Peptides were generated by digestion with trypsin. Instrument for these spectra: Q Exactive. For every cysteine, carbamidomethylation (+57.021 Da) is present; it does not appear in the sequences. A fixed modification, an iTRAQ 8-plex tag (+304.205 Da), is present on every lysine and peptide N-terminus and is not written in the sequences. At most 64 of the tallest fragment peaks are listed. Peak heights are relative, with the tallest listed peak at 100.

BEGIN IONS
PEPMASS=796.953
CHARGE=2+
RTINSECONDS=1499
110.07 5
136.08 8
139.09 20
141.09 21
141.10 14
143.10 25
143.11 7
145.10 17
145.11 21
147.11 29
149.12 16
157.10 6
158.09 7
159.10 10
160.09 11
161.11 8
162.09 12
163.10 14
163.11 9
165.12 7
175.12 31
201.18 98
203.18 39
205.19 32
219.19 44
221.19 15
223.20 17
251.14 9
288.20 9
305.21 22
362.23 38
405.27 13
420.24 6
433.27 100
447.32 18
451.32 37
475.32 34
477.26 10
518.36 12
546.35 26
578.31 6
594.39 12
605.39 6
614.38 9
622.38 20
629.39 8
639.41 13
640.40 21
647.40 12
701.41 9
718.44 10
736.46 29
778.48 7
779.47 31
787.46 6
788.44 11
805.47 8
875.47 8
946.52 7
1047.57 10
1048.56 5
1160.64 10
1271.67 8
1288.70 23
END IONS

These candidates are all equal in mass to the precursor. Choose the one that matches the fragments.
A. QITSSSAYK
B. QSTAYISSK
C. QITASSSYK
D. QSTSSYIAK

Answer: C
Per candidate, the matched b and y ions number 8 for A, 3 for B, 13 for C and 3 for D.

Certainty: high
Peak assignments: imm. Y at 136.08 | whole tag at 305.21 | a1+ at 405.27 | b1+ at 433.27 | y1+ at 451.32 | a2+ at 518.36 | b2+ at 546.35 | y2+ at 614.38 | b3-H2O+ at 629.39 | b3+ at 647.40 | y3+ at 701.41 | b4+ at 718.44 | b5-H2O+ at 787.46 | y4+ at 788.44 | b5+ at 805.47 | y5+ at 875.47 | y6+ at 946.52 | y7+ at 1047.57 | y8+ at 1160.64